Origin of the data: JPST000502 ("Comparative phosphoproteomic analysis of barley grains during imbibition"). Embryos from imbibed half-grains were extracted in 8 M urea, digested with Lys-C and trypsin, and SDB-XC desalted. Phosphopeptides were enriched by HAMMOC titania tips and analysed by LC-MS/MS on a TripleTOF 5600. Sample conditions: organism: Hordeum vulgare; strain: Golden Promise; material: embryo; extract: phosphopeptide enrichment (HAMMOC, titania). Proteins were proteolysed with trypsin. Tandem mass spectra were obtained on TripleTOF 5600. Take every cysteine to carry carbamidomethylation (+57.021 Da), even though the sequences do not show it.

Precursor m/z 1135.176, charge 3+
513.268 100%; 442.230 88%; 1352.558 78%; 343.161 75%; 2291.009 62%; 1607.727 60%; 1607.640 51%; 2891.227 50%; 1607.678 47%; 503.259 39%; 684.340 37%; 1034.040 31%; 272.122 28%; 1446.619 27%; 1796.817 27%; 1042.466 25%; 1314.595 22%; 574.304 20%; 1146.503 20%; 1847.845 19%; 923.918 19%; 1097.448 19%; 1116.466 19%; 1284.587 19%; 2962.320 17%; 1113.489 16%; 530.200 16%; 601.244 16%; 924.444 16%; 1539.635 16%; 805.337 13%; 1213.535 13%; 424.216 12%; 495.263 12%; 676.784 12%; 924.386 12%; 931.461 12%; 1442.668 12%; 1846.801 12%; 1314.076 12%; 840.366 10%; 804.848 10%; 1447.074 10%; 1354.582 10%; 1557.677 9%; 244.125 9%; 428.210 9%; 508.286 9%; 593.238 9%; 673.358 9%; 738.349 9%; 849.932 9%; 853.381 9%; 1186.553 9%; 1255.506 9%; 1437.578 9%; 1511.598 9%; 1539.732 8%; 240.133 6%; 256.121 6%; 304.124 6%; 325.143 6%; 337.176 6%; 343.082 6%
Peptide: (ac)-SAAAVAPS(ph)PPAAPPSYPAAPSAPSAEDDDDLYGR
Conf.: very likely, 90%
Cleavages seen: 15 of 33
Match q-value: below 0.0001
Precursor neutral mass: 3402.506 Da
Order not shown by the fragments: S1-A3, P7-S8, P9-A11, P13-Y16, P17-A19, P20-A22, S24-A25, E26-D27, L31-R34
Assignments: y4+ 508.286; y6+ 738.349; y7+ 853.381; y9+ 1097.448; y11+ 1255.506; y12+ 1352.558; y12++ 676.784; y15+ 1607.678; y18+ 1846.801; y18++ 923.918; y22+ 2291.009; y26++ 1314.076; y28+ 2891.227; y29+ 2962.320; b3+ 272.122; b4+ 343.161; b5+ 442.230; b6+ 513.268; b11+ 1042.466; b12+ 1113.489; b16+ 1557.677; b19+ 1796.817; b5-H2O+ 424.216; b6-H2O+ 495.263; a3+ 244.125; int. PAA 240.133; int. PS(ph)PPA 530.200